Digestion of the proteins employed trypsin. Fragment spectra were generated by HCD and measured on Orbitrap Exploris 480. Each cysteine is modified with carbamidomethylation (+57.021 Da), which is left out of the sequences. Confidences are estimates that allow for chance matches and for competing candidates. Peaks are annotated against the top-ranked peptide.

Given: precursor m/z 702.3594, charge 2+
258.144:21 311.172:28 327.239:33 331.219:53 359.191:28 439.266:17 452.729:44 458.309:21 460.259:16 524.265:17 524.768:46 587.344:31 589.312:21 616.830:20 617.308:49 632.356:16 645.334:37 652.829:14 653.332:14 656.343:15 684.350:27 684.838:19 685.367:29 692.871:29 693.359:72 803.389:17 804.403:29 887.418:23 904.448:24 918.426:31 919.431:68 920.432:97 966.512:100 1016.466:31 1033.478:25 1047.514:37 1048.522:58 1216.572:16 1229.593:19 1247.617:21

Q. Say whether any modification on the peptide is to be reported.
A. The answer is no.

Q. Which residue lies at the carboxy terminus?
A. Arginine (R)

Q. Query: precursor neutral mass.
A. Neutral mass: 1402.704 Da; formula: (m/z − 1.00728) × 2.

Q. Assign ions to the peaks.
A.
693.359	parent-H2O 2+
331.219	y2
617.308	y10 2+
452.729	y7 2+
1016.466	y8-NH3
1033.478	y8
904.448	y7
887.418	y7-NH3
258.144	b3
589.312	y4
1229.593	b11
460.259	y3
1216.572	y10-NH3
653.332	y11 2+ isotope
652.829	y11 2+

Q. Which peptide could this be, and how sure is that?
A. VASIESVEEERR
Probability correct: 99%

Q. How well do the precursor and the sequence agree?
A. The error is -0.7 ppm relative to the theoretical m/z of 702.3599.